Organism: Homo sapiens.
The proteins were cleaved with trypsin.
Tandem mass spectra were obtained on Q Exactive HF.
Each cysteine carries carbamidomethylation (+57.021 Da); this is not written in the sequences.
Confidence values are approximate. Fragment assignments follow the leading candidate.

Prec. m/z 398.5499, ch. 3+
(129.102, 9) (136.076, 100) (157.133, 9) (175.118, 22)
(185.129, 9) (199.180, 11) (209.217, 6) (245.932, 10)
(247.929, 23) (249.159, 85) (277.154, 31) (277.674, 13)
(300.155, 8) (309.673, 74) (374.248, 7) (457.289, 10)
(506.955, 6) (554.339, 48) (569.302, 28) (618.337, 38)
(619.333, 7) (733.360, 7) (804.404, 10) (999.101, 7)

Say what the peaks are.
175.118 y1, 374.248 y3, 618.337 y5, 309.673 y5++, 733.360 y6, 804.404 y7, 277.154 b2, 457.289 y4-CH4SO, 554.339 y5-CH4SO, 277.674 y5-CH4SO++, 249.159 a2, 157.133 int(LA-CO), 185.129 int(LA), 300.155 int(LAD), 136.076 immonium Y

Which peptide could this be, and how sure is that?
LYLADPM[+15.9949]KAR, very high, 99%

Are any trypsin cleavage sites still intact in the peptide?
1 left uncut: after K8.

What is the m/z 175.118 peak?
The ion at m/z 175.118 is y1, corresponding to the last residue (R), charge 1+.